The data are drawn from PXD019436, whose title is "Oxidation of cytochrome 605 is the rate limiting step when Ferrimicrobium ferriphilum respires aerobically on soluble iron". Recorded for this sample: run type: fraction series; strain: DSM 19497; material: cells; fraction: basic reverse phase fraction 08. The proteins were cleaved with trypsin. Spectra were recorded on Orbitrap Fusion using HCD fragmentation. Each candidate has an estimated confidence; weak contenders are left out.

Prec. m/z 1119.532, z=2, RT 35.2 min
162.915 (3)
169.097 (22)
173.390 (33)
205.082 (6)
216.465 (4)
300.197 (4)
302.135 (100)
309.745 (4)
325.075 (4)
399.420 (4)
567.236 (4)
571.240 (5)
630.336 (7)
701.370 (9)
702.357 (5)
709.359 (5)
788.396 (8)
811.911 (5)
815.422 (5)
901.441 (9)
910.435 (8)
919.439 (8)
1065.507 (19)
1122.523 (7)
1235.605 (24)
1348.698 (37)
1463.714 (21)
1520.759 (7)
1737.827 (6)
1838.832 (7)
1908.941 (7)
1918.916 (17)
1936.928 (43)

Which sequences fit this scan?
- KAIMDAASGGYGLIDGTDTVPAD (99%)

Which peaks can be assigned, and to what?
mz,ion
302.14,y3+
1936.93,b20+
1348.70,b14+
1235.61,b13+
169.10,PA internal
1463.71,b15+
1065.51,b11+
1918.92,b20-H2O+
701.37,b7+
919.44,b19++
910.44,b19-H2O++
788.40,b8+
1122.52,b12+
1908.94,a20+
630.34,b6+
1520.76,b16+
205.08,y2+

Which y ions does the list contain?
y2 and y3.

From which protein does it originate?
Heme-binding protein A (hbpA, A0A0D8FTQ9), residues 309 to 331.